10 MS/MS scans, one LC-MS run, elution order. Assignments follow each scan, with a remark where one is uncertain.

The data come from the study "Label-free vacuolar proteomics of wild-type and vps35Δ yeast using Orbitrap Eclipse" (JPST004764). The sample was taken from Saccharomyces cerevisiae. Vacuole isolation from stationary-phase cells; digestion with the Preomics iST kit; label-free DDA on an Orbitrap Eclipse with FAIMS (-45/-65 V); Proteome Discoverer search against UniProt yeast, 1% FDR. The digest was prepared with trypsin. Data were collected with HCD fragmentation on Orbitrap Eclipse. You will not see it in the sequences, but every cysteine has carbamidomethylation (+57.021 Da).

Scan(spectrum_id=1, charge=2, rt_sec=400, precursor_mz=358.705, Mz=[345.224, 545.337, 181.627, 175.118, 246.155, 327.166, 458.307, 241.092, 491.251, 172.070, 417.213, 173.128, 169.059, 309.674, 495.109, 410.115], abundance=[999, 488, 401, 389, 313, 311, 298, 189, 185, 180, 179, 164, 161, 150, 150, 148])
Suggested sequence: GNSIVAR - 0.99
Elemental formula: C29H53N11O10 | Protein match: Beige protein homolog 1 (BPH1, P25356) | Organism: Saccharomyces cerevisiae
Peaks accounted for: b2 at 172.07, y1 at 175.12, b3-H2O at 241.09, y2 at 246.16, y3 at 345.22, y4 at 458.31, y5 at 545.34

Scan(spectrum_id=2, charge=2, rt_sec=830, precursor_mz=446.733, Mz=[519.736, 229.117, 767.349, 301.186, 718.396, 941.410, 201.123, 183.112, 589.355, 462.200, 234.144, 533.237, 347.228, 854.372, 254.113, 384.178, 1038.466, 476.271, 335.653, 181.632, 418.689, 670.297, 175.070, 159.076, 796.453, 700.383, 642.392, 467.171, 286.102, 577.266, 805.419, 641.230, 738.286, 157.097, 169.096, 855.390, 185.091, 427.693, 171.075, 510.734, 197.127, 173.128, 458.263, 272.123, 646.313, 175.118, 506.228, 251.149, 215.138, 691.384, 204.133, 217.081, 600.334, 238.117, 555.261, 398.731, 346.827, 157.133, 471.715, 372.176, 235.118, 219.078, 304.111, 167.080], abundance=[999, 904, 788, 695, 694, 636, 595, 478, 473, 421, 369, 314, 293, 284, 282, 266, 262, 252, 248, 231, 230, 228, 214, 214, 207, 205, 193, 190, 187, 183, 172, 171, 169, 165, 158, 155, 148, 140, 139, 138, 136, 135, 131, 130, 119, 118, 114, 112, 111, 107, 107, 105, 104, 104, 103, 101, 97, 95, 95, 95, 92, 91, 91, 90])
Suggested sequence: SSEIELSK - 0.99
Elemental formula: C37H65N9O16 | Protein match: Polyphosphatidylinositol phosphatase INP53 (INP53, Q12271) | Organism: Saccharomyces cerevisiae
Peaks accounted for: b2 at 175.07, y2 at 234.14, b3-H2O at 286.10, b3 at 304.11, y3 at 347.23, y4-H2O at 458.26, y4 at 476.27, y5 at 589.36, y6-H2O at 700.38, y6 at 718.40

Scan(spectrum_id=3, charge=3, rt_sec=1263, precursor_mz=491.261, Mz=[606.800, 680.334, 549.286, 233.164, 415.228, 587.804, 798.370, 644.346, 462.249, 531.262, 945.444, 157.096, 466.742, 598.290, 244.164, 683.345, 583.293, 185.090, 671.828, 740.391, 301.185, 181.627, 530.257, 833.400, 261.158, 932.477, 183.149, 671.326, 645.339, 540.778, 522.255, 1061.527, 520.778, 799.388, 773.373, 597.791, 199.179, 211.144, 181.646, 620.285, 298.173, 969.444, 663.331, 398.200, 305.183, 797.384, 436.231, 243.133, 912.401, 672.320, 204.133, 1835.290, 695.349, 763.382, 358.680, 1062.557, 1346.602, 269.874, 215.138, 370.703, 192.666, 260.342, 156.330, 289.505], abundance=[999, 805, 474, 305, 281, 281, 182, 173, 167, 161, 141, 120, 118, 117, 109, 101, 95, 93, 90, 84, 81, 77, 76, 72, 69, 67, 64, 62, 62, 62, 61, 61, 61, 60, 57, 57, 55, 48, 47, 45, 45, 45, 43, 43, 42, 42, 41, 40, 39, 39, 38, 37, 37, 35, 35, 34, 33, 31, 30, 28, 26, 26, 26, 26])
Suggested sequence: SPLLEVQDRETGK - 0.99
Elemental formula: C62H106N18O23 | Protein match: Glutathione S-transferase 1 (GTT1, P40582) | Organism: Saccharomyces cerevisiae
Peaks accounted for: a2 at 157.10, b2 at 185.09, y2 at 204.13, b3 at 298.17, y3 at 305.18, y12^3 at 462.25, y8^2 at 466.74, y9-H2O^2 at 522.26, y9^2 at 531.26, y10^2 at 587.80, y11^2 at 644.35, b12^2 at 663.33, y7 at 833.40, y8 at 932.48, y9 at 1061.53

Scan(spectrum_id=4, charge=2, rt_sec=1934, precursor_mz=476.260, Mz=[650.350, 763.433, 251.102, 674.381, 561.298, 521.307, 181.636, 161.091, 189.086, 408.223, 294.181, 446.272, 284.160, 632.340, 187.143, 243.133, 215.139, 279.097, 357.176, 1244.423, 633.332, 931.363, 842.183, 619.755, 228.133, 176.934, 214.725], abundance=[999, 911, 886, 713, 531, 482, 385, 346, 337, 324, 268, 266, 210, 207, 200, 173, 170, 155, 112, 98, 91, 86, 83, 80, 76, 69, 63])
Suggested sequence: STIEINFK - 0.99
Elemental formula: C43H70N10O14 | Protein match: Phosphoenolpyruvate carboxykinase (ATP) (PCK1, P10963) | Organism: Saccharomyces cerevisiae
Peaks accounted for: a2 at 161.09, internal-TI-CO at 187.14, b2 at 189.09, internal-TI at 215.14, internal-IN at 228.13, internal-IE at 243.13, b3-H2O at 284.16, y2 at 294.18, internal-EIN at 357.18, y3 at 408.22, y4 at 521.31, y5-H2O at 632.34, y5 at 650.35, y6 at 763.43

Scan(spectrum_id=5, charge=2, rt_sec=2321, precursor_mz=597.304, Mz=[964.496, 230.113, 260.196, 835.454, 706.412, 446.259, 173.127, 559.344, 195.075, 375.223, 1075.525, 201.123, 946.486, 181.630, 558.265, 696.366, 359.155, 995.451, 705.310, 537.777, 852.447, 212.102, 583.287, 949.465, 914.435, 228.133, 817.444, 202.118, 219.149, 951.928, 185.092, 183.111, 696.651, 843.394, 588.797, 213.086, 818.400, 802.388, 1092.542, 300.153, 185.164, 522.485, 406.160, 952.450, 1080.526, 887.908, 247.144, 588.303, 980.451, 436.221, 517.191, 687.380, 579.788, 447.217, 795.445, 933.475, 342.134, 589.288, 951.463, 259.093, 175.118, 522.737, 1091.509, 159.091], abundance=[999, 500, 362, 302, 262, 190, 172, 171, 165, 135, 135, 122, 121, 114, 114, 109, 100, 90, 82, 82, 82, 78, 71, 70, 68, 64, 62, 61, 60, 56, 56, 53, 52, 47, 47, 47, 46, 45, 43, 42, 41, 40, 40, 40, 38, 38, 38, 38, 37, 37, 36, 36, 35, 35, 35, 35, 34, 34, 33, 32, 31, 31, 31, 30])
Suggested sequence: TQEEFLADLK - 0.99
Elemental formula: C53H84N12O19 | Protein match: Ino eighty subunit 1 (IES1, P43579) | Organism: Saccharomyces cerevisiae
Peaks accounted for: a2 at 202.12, b2-H2O at 212.10, b2-NH3 at 213.09, b2 at 230.11, internal-EE at 259.09, y2 at 260.20, internal-LAD at 300.15, b3 at 359.16, y3 at 375.22, internal-EEF at 406.16, y4 at 446.26, y9-H2O^2 at 537.78, y5 at 559.34, prec-H2O^2 at 588.30, prec-NH3^2 at 588.80, y6 at 706.41, y7-H2O at 817.44, y7 at 835.45, y8-H2O at 946.49, y8 at 964.50, y9-NH3 at 1075.53

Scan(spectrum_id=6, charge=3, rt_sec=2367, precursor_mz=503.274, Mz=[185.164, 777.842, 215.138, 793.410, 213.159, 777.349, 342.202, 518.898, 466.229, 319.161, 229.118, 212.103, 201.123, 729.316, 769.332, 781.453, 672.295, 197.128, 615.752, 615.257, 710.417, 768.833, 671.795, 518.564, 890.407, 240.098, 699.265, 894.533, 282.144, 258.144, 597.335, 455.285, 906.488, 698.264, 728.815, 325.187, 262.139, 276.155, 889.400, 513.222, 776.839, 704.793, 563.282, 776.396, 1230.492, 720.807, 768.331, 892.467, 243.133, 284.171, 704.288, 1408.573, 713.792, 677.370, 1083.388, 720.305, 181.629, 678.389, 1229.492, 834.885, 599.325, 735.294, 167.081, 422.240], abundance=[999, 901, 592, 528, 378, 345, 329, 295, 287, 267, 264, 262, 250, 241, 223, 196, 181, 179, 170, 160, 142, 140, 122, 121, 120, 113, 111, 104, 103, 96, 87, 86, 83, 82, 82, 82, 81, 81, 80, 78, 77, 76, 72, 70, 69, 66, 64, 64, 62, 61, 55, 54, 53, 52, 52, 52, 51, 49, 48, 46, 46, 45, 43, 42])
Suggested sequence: EQEAGVLALEALHK - 0.90
Elemental formula: C66H110N18O22 | Protein match: TATA-binding protein-associated factor MOT1 (MOT1, P32333) | Organism: Saccharomyces cerevisiae
Peaks accounted for: b2-H2O at 240.10, y2 at 284.17, y5 at 597.34, y6 at 710.42, y7 at 781.45, y8 at 894.53

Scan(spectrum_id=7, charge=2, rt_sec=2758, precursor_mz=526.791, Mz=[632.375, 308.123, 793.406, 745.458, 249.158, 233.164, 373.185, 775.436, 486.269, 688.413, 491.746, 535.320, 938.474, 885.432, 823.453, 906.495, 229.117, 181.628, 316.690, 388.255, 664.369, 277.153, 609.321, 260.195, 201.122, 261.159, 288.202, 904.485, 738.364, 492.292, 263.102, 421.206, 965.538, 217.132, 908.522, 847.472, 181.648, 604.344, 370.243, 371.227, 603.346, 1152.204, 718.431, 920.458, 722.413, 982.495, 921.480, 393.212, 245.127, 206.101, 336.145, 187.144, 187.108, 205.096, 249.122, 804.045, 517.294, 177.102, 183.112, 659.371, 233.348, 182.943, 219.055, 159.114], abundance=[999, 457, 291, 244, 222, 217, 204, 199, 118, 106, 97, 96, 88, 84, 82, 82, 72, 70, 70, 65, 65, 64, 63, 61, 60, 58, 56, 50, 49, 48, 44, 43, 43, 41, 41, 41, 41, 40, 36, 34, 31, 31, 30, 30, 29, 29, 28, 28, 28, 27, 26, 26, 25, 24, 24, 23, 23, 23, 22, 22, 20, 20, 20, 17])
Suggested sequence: SGYLPFQLK - 0.99
Elemental formula: C51H77N11O13 | Protein match: Protein SFK1 (SFK1, P35735) | Organism: Saccharomyces cerevisiae
Peaks accounted for: y2 at 260.20, b3 at 308.12, y5^2 at 316.69, y3-H2O at 370.24, y3-NH3 at 371.23, internal-PFQ at 373.19, y3 at 388.26, a4 at 393.21, b4 at 421.21, internal-LPFQ at 486.27, y4 at 535.32, y5 at 632.38, y6 at 745.46, y7 at 908.52, y8 at 965.54

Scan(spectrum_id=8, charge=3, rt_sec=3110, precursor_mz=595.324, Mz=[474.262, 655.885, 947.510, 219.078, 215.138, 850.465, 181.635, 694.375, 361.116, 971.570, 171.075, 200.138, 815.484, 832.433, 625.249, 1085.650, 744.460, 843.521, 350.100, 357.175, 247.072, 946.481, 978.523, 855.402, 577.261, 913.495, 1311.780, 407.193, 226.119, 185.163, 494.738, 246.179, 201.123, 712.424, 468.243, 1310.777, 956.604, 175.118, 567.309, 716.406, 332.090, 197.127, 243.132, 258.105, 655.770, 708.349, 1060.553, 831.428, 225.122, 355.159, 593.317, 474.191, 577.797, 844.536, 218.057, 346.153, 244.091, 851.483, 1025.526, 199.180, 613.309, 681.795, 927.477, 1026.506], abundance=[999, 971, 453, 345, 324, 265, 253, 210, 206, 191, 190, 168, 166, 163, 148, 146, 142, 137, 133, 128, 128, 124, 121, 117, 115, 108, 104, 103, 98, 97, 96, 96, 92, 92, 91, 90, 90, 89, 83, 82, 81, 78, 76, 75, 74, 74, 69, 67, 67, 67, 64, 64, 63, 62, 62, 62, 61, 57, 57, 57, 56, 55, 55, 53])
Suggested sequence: DMNIPQELVLENIKK - 0.99
Elemental formula: C78H134N20O25S | Protein match: GTP-binding protein GTR1 (GTR1, Q00582) | Organism: Saccharomyces cerevisiae
Peaks accounted for: a2 at 219.08, b2 at 247.07, internal-PQE at 355.16, internal-LEN at 357.18, b3 at 361.12, internal-IPQE at 468.24, b4 at 474.19, internal-PQELV at 567.31, y11^2 at 655.89, y12^2 at 712.42, y6 at 744.46, y7 at 843.52, y8 at 956.60, y9 at 1085.65, y11 at 1310.78, y11+i at 1311.78

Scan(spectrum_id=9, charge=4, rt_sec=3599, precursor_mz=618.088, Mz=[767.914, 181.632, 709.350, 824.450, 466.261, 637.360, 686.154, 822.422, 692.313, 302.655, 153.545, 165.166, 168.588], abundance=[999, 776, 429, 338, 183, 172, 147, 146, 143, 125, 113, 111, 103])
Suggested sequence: LRDIEILVHTTQDLINEGVYK - 0.60; something else - 0.40
Peaks accounted for: y4 at 466.26, b11-H2O^2 at 637.36, y6-NH3 at 692.31, y6 at 709.35, b13^2 at 767.91, y7 at 822.42, b14^2 at 824.45

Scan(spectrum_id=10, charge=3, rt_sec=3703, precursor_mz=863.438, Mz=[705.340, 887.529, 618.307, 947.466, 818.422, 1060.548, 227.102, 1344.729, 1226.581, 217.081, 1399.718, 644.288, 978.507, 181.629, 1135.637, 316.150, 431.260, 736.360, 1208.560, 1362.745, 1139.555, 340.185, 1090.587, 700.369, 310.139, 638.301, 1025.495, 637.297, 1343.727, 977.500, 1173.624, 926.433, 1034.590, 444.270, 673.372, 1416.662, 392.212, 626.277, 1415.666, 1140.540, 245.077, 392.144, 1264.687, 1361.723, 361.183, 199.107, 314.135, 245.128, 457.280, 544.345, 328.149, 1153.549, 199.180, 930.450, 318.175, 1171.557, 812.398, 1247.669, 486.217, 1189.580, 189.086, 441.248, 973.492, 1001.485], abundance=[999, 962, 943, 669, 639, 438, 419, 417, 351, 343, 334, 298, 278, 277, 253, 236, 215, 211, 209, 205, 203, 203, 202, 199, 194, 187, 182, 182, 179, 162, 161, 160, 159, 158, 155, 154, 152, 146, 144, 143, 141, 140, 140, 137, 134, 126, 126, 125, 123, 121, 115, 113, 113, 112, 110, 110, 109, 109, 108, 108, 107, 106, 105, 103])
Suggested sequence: VDVGDSAPLFTSPELLELSPEGSTK - 0.90
Elemental formula: C114H182N26O42 | Protein match: Nucleus-vacuole junction protein 2 (NVJ2, Q06833) | Organism: Saccharomyces cerevisiae
Peaks accounted for: internal-SPE at 314.14, internal-PEL at 340.19, y4 at 392.21, b5 at 486.22, y6 at 618.31, b7-H2O at 626.28, b7 at 644.29, y13^2 at 700.37, y7 at 705.34, y8 at 818.42, y9 at 947.47, a10 at 973.49, b10 at 1001.49, y10 at 1060.55, b12-H2O at 1171.56, y11 at 1173.62, b12 at 1189.58, y13 at 1399.72, b14 at 1415.67, b14+i at 1416.66
Further peaks fit a co-eluting peptide: DEFLVHANVNSPETFPFVILGNK [z=3] - b2 at 245.08, y3 at 318.18, b3 at 392.14, y4 at 431.26, y5 at 544.35, y8 at 887.53, b8 at 926.43, b9 at 1025.50, b11 at 1226.58, y11 at 1264.69